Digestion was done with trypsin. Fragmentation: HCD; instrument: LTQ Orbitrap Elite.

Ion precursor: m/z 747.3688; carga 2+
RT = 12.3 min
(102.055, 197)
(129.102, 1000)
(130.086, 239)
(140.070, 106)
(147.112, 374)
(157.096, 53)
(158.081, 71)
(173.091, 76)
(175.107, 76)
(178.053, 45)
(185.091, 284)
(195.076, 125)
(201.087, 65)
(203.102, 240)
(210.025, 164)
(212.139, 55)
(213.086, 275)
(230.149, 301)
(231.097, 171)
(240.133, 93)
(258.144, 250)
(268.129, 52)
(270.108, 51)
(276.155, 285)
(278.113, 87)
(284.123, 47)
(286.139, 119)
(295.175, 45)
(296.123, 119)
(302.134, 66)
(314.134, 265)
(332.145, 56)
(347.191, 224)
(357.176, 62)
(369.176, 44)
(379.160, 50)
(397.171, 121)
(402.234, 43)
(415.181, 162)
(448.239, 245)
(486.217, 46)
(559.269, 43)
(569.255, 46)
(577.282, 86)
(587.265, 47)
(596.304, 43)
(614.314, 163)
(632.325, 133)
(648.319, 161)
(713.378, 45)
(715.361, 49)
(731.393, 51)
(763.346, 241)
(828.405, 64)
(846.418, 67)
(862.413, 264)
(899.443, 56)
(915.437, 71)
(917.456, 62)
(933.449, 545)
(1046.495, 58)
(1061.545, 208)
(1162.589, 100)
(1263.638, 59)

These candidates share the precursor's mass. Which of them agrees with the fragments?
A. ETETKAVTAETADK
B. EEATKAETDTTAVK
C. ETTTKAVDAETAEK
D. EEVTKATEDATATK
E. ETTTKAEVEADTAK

ETTTKAVDAETAEK, option C. A count of matched b and y ions gives 4 for A, 2 for B, 19 for C, 1 for D and 9 for E.

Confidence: very strong
Fragment annotation:
- y1, 147.112
- y2, 276.155
- y3, 347.191
- y4, 448.239
- y5, 577.282
- y6, 648.319
- y7, 763.346
- y8, 862.413
- y9, 933.449
- y10, 1061.545
- y11, 1162.589
- y12, 1263.638
- b2, 231.097
- b3, 332.145
- b6, 632.325
- b7, 731.393
- b8, 846.418
- b9, 917.456
- b10, 1046.495
- y1-H2O, 129.102
- y1-NH3, 130.086
- y2-H2O, 258.144
- y5-H2O, 559.269
- y9-H2O, 915.437
- b2-H2O, 213.086
- b3-H2O, 314.134
- b4-H2O, 415.181
- b6-H2O, 614.314
- b7-H2O, 713.378
- b8-H2O, 828.405
- b9-H2O, 899.443
- a1, 102.055
- a2, 203.102
- internal-TA, 173.091
- internal-AE, 201.087
- internal-TK-H2O, 212.139
- internal-TK, 230.149
- internal-AET-H2O, 284.123
- internal-AVD, 286.139
- internal-AET, 302.134
- internal-AVDA, 357.176
- internal-TTKA, 402.234